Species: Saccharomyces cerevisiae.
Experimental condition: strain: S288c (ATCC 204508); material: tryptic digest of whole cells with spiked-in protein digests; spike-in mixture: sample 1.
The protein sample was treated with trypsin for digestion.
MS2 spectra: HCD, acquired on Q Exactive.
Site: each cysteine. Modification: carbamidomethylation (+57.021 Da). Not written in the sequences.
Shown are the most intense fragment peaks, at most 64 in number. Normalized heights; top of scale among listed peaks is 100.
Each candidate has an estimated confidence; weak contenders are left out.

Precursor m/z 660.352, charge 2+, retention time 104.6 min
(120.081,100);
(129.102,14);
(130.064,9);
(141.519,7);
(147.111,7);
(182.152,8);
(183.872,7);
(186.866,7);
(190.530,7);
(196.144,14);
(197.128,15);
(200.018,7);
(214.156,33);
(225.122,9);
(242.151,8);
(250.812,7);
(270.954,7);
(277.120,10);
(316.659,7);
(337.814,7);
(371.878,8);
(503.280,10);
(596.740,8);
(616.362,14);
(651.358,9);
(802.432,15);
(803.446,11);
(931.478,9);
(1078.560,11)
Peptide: QLFEWLNELK
Confidence in the match: 0.99
Modified residues: none
Share of listed intensity explained: 62%
Cleavages seen: 6 of 9
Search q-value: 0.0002
Protein match: tRNA ligase (TRL1, P09880)
Protein's organism: Saccharomyces cerevisiae
Stretches of unproven order: Q1-L2, F3-E4, E8-L9
Annotated peaks:
120.081,imm(F)
129.102,y1-H2O+
147.111,y1+
214.156,a2+
225.122,b2-NH3+
242.151,b2+
503.280,y4+
616.362,y5+
651.358,precursor-H2O++
802.432,y6+
931.478,b7+
1078.560,y8+